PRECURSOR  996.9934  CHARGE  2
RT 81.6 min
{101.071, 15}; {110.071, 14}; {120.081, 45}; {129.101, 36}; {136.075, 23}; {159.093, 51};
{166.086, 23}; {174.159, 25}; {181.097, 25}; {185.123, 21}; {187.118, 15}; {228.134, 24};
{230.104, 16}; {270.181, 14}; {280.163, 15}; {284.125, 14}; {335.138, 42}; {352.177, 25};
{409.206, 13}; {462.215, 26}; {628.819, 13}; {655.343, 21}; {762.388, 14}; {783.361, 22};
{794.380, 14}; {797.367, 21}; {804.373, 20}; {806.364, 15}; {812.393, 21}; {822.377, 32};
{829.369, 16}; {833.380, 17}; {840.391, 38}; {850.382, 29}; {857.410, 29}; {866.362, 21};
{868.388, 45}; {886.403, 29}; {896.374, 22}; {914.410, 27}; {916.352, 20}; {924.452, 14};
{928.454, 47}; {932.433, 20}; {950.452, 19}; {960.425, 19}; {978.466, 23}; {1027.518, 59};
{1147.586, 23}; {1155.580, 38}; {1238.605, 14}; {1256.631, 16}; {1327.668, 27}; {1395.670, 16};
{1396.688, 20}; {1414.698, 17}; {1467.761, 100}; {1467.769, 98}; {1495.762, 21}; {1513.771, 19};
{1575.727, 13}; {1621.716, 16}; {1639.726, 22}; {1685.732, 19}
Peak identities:
166.086 y1 +F
857.410 b8
928.454 b9 +A
1027.518 b10 +V
1155.580 b11 +Q
1256.631 b12 +T
628.819 b12^2+
1327.668 b13 +A
1414.698 b14 +S
1513.771 b15 +V
462.215 y3-18
1238.605 b12-18
1396.688 b14-18
1495.762 b15-18
101.071 immonium Q
110.071 immonium H
120.081 immonium F
159.093 immonium W
Proposed peptides:
1. HLGSLFSDAVQTASVQWF (prob. 0.99)
PTMs: none
Monoisotopic mass: 1991.9741 Da
Mass error: -0.9 ppm
Measured neutral mass: 1991.972 Da
Termini: one end was not made by the enzyme
Order taken from the database: H1-D8, Q16-W17

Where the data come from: Digested with trypsin.